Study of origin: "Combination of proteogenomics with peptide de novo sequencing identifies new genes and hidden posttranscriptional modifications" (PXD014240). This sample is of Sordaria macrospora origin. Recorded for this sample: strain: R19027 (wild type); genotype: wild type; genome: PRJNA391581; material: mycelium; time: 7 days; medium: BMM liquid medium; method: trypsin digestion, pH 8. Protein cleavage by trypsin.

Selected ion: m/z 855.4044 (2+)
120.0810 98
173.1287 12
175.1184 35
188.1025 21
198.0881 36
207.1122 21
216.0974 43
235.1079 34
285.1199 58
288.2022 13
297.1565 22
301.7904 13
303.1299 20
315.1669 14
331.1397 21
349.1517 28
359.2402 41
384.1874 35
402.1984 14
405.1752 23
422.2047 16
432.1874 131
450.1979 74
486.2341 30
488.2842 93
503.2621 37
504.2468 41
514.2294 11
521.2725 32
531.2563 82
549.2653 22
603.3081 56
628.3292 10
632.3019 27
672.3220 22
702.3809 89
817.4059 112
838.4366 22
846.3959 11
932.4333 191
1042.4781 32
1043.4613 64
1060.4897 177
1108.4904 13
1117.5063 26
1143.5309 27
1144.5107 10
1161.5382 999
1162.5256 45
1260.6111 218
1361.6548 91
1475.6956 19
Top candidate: FSNTVTQDDVDEALR [0.99]
Modified residues: none; Elemental formula: C71H112N20O29; Matched intensity: 91%; Backbone bonds with an ion: 13 of 14; Species: Sordaria macrospora; Observed mass: 1708.794 Da; Order not shown by the fragments: F1-S2
Fragment annotation: 175.1184 y1 +R | 288.2022 y2 +L | 359.2402 y3 +A | 488.2842 y4 +E | 603.3081 y5 +D | 702.3809 y6 +V | 817.4059 y7 +D | 932.4333 y8 +D | 1060.4897 y9 +Q | 1161.5382 y10 +T | 1260.6111 y11 +V | 1361.6548 y12 +T | 1475.6956 y13 +N | 235.1079 b2 +FS | 349.1517 b3 +N | 450.1979 b4 +T | 549.2653 b5 +V | 1042.4781 y9-H2O | 1043.4613 y9-NH3 | 1143.5309 y10-H2O | 1144.5107 y10-NH3 | 672.3220 y12-H2O^2+ | 331.1397 b3-H2O | 432.1874 b4-H2O | 531.2563 b5-H2O | 632.3019 b6-H2O | 207.1122 a2 | 422.2047 a4 | 521.2725 a5 | 846.3959 precursor-H2O^2+ | 188.1025 internal-NT-CO | 198.0881 internal-NT-H2O | 216.0974 internal-NT | 285.1199 internal-SNT-H2O | 297.1565 internal-NTV-H2O | 303.1299 internal-SNT | 315.1669 internal-NTV | 402.1984 internal-SNTV | 120.0810 imm(F)